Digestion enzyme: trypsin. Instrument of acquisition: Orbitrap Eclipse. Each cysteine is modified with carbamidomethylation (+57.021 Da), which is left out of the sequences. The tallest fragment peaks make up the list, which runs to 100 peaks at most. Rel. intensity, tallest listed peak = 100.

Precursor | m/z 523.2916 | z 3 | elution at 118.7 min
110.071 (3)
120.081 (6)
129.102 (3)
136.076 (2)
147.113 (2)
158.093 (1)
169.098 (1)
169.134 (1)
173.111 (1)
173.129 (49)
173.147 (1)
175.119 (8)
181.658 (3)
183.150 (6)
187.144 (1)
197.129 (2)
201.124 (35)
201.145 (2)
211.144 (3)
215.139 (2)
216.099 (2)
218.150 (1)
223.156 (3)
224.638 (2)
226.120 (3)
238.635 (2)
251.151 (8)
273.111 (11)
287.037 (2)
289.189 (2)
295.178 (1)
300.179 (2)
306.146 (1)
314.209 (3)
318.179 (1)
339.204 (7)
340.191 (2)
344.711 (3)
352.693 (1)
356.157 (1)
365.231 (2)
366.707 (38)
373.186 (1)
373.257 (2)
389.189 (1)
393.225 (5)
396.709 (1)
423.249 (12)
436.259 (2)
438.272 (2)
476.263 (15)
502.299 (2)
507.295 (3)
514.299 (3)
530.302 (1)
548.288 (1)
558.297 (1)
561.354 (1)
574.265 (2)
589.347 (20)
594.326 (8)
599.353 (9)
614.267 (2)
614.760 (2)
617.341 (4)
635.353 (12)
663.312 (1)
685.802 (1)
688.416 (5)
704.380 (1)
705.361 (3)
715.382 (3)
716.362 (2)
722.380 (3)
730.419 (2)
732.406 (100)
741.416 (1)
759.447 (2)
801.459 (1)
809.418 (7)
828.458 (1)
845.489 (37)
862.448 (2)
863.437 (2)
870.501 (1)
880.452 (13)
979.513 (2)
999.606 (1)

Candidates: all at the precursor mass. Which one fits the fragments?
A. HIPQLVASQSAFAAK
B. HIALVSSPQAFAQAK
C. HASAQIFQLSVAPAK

Select A (HIPQLVASQSAFAAK). Count the b and y ions that match: 18 for A, 5 for B and 2 for C.

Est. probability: 99%
Identified fragments: imm. H = 110.071; imm. F = 120.081; y1-H2O = 129.102; y1 = 147.113; y2-NH3 = 201.124; y2 = 218.150; a2 = 223.156; b4++ = 238.635; b2 = 251.151; y3 = 289.189; b5++ = 295.178; int. SAF = 306.146; int. IPQ = 339.204; b6++ = 344.711; y7-H2O++ = 352.693; y4 = 436.259; int. PQLV = 438.272; b4 = 476.263; y5 = 507.295; b11-NH3++ = 558.297; a5 = 561.354; b5 = 589.347; y6 = 594.326; b6 = 688.416; y7-H2O = 704.380; y7-NH3 = 705.361; y7 = 722.380; b7 = 759.447; y8 = 809.418; y9-H2O = 862.448; y9-NH3 = 863.437; y9 = 880.452; y10 = 979.513